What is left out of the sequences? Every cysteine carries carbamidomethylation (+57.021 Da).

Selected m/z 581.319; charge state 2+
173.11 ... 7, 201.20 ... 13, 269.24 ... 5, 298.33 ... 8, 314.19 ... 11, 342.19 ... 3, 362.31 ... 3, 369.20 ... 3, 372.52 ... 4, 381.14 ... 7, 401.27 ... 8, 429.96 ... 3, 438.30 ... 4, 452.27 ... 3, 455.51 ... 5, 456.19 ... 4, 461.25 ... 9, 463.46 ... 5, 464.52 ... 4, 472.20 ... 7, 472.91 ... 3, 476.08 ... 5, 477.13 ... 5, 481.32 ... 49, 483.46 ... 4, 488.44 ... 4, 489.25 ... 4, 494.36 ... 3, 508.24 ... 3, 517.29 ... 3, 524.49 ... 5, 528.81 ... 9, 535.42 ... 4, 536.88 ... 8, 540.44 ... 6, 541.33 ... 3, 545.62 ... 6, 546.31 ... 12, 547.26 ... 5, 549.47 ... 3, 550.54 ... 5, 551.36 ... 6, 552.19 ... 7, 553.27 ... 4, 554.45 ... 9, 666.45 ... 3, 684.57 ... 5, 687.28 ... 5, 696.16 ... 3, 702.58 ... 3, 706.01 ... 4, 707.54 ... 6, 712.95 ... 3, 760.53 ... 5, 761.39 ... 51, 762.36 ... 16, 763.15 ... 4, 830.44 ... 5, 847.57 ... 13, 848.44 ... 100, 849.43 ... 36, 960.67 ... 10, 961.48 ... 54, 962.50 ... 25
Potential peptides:
* SLISWNYLR(+10.01) - secure, 99%
Chemical formula: C48[13C]6H82N10[15N]4O14 | Calculated monoisotopic mass: 1160.6218 Da | Bond coverage: 5 of 8 | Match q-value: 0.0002 | Source protein: Microtubule-actin cross-linking factor 1, isoforms 1/2/3/4/5 (MACF1, Q9UPN3) | Observed mass: 1160.623 Da | Stretches of unproven order: S1-L2, W5-N6, L8-R9
Annotated peaks:
y2	298.33
y3	461.25
y5	761.39
y6	848.44
y7	961.48
y7 2+	481.32
b2	201.20
b3	314.19
b4	401.27
y6-H2O	830.44
y8-H2O 2+	528.81
a2	173.11
y5 M+1	762.36
y6 M+1	849.43
y7 M+1	962.50

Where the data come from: Biological source: Homo sapiens. Sample conditions: strain: RPE-1; material: cell lysate; extract: GFP nanotrap immunoprecipitation; silac channels: GFP (light), GFP-SNX3 (medium), GFP-SNX12 (heavy). Protease for the digest: trypsin. Spectra were recorded on LTQ Orbitrap Velos using CID fragmentation. Fragment m/z values are accurate only to about 0.5.